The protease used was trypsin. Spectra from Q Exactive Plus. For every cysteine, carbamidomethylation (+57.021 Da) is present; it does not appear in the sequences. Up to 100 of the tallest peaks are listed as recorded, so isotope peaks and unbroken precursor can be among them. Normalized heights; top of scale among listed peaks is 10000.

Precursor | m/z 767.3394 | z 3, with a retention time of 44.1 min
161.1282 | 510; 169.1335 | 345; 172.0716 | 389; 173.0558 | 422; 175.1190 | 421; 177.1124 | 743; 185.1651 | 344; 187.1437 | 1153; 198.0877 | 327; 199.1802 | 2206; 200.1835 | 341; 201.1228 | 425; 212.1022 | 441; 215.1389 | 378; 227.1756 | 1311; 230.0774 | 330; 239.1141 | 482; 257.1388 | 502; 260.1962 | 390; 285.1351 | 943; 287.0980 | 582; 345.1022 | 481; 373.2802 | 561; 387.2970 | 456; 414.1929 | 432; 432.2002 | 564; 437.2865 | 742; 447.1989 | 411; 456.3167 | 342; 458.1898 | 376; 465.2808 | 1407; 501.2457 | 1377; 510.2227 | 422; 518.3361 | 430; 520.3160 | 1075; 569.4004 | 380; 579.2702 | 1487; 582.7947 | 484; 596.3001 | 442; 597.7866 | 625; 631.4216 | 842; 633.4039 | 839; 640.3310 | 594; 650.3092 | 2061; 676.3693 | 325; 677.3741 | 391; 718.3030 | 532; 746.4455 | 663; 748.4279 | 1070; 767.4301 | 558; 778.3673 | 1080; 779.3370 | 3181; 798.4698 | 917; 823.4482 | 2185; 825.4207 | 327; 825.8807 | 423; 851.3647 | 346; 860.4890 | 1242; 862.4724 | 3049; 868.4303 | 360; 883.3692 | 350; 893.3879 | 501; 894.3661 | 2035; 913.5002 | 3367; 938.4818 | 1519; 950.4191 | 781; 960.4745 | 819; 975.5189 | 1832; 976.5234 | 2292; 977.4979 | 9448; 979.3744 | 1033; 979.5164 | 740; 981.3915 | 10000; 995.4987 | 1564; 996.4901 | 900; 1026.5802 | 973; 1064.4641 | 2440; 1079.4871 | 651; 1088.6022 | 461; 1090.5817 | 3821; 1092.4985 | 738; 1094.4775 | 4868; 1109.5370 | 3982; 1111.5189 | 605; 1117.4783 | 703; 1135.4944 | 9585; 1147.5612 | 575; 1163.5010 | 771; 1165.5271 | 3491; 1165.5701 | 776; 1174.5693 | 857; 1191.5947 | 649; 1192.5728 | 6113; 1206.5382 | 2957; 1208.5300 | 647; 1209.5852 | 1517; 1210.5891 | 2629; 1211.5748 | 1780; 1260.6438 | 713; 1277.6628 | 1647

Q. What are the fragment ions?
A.
* 175.1190 = y1
* 257.1388 = a2
* 285.1351 = b2
* 287.0980 = internal DGN
* 414.1929 = b3-18
* 432.2002 = b3
* 447.1989 = b7^2
* 501.2457 = y3
* 579.2702 = b4
* 650.3092 = b5
* 778.3673 = b6
* 779.3370 = y5
* 893.3879 = b7
* 894.3661 = y6
* 950.4191 = b8
* 981.3915 = y7
* 1064.4641 = b9
* 1094.4775 = y8
* 1117.4783 = b10-18
* 1135.4944 = b10
* 1165.5271 = y9
* 1206.5382 = b11

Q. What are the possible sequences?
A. HFFFAQDGNAAISDYDYYR
Reliability: confident, 99%

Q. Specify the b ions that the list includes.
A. b2, b3, b4, b5, b6, b7, b8, b9, b10 and b11.